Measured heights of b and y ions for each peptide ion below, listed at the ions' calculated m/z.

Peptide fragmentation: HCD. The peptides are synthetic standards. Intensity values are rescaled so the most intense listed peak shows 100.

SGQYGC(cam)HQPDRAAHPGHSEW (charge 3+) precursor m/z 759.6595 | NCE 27
	205.097 6.19% (y1)
	273.119 31.86% (b3)
	421.172 4.52% (y3)
	508.206 6.10% (b9++)
	680.313 34.01% (y12++)
	712.305 82.13% (y6)
	714.807 18.74% (b13++)
	744.342 16.30% (y13++)
	783.337 100.00% (b14++)
	790.294 6.03% (b7)
	812.872 18.58% (y14++)
	860.374 20.20% (b16++)
	892.887 17.33% (y15++)
	918.352 16.85% (b8)
	921.398 78.37% (y16++)
	928.903 28.17% (b17++)
	972.419 8.91% (b18++)
	1002.930 68.60% (y17++)

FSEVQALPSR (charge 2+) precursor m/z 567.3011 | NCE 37
	175.119 25.59% (y1)
	235.108 31.20% (b2)
	262.151 4.90% (y2)
	272.166 0.19% (y5++)
	336.195 1.20% (y6++)
	359.204 100.00% (y3)
	364.150 27.34% (b3)
	385.730 0.66% (y7++)
	463.219 4.43% (b4)
	472.288 40.53% (y4)
	543.325 84.86% (y5)
	591.277 0.55% (b5)
	662.314 1.04% (b6)
	671.383 91.16% (y6)
	770.452 45.31% (y7)
	899.495 23.17% (y8)
	986.527 19.21% (y9)

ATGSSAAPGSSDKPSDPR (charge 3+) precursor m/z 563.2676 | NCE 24
	173.092 16.42% (b2)
	175.119 0.83% (y1)
	230.114 1.23% (b3)
	272.172 100.00% (y2)
	317.146 5.06% (b4)
	404.178 2.20% (b5)
	475.215 2.62% (b6)
	546.252 4.95% (b7)
	571.283 1.44% (y5)
	571.775 12.79% (y11++)
	607.294 9.70% (y12++)
	607.786 7.10% (b14++)
	642.813 9.27% (y13++)
	643.305 5.60% (b8)
	686.329 14.47% (y14++)
	708.815 13.99% (b16++)
	729.845 8.68% (y15++)
	758.355 42.24% (y16++)
	808.879 2.16% (y17++)
	1142.544 1.70% (y11)

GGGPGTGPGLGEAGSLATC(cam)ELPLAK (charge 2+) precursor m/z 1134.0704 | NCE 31
	147.113 7.37% (y1)
	218.150 15.48% (y2)
	427.194 6.38% (b6)
	428.287 100.00% (y4)
	484.215 4.68% (b7)
	541.371 17.82% (y5)
	670.413 4.10% (y6)
	751.373 5.29% (b10)
	830.444 8.53% (y7)
	843.940 6.40% (y17++)
	892.467 28.98% (y18++)
	920.977 18.15% (y19++)
	931.492 19.75% (y8)
	1002.529 22.18% (y9)
	1008.474 6.35% (b13)
	1048.538 30.66% (y22++)
	1077.049 10.23% (y23++)
	1105.560 5.11% (y24++)
	1115.613 11.98% (y10)
	1202.645 9.92% (y11)
	1259.666 25.49% (y12)
	1330.703 20.61% (y13)
	1459.746 7.27% (y14)
	1516.768 45.36% (y15)
	1686.873 6.57% (y17)
	1783.926 14.33% (y18)
	1840.947 8.53% (y19)

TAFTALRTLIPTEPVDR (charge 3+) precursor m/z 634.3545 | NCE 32
	173.092 31.13% (b2)
	175.119 24.30% (y1)
	243.637 4.54% (y4++)
	320.160 9.59% (b3)
	381.219 4.98% (b7++)
	407.209 50.73% (y7++)
	431.743 6.12% (b8++)
	486.267 43.99% (y4)
	615.310 15.94% (y5)
	705.409 7.79% (y12++)
	716.357 21.19% (y6)
	740.928 13.04% (y13++)
	761.430 6.32% (b7)
	791.452 41.87% (y14++)
	813.410 100.00% (y7)
	862.478 15.53% (b8)
	864.986 60.50% (y15++)
	975.562 31.13% (b9)
	1088.646 27.78% (b10)

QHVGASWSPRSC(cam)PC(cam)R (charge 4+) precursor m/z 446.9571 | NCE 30
	175.119 17.30% (y1)
	266.125 6.40% (b2)
	335.150 2.10% (y2)
	365.193 9.32% (b3)
	422.215 6.86% (b4)
	432.202 7.67% (y3)
	466.713 80.71% (y7++)
	493.252 8.81% (b5)
	510.229 100.00% (y8++)
	580.284 17.11% (b6)
	597.294 2.83% (b11++)
	603.269 36.84% (y9++)
	646.785 11.00% (y10++)
	679.265 7.65% (y5)
	710.814 2.55% (y12++)
	766.363 2.56% (b7)

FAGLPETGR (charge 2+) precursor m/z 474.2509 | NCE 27
	175.119 0.52% (y1)
	219.113 18.08% (b2)
	232.140 0.23% (y2)
	276.134 41.33% (b3)
	280.145 10.10% (y5++)
	333.188 3.39% (y3)
	336.687 0.84% (y6++)
	389.218 5.04% (b4)
	462.231 1.60% (y4)
	559.283 100.00% (y5)
	672.367 2.49% (y6)
	729.389 39.62% (y7)
	800.426 8.69% (y8)

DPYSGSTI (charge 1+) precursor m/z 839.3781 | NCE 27
	213.087 43.04% (b2)
	233.150 18.64% (y2)
	376.150 100.00% (b3)
	463.182 94.58% (b4)
	464.235 38.50% (y5)
	520.204 63.13% (b5)
	607.236 85.69% (b6)
	627.298 17.82% (y6)
	708.284 46.14% (b7)
	724.351 14.81% (y7)

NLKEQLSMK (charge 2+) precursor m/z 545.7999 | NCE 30
	147.113 35.84% (y1)
	228.134 23.38% (b2)
	278.153 14.43% (y2)
	365.185 19.47% (y3)
	432.236 48.19% (y7++)
	478.269 7.75% (y4)
	485.272 6.77% (b4)
	488.778 31.47% (y8++)
	606.328 17.66% (y5)
	613.330 7.93% (b5)
	735.371 76.37% (y6)
	813.446 6.78% (b7)
	863.466 100.00% (y7)
	944.487 7.11% (b8)
	976.550 2.49% (y8)

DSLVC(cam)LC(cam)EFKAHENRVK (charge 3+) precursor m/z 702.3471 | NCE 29
	147.113 1.80% (y1)
	203.066 11.11% (b2)
	316.150 20.08% (b3)
	391.717 1.10% (y6++)
	402.282 0.74% (y3)
	415.219 5.64% (b4)
	427.236 1.57% (y7++)
	491.283 2.09% (y8++)
	516.325 4.96% (y4)
	564.817 3.53% (y9++)
	575.249 1.26% (b5)
	629.339 4.17% (y10++)
	645.368 4.74% (y5)
	688.333 0.52% (b6)
	709.354 23.35% (y11++)
	765.896 25.66% (y12++)
	782.427 8.35% (y6)
	845.911 100.00% (y13++)
	853.464 10.28% (y7)
	895.445 49.34% (y14++)
	930.430 0.71% (b15++)
	951.987 6.62% (y15++)
	981.559 4.04% (y8)
	1128.627 2.26% (y9)
	1257.670 1.34% (y10)
	1417.700 0.84% (y11)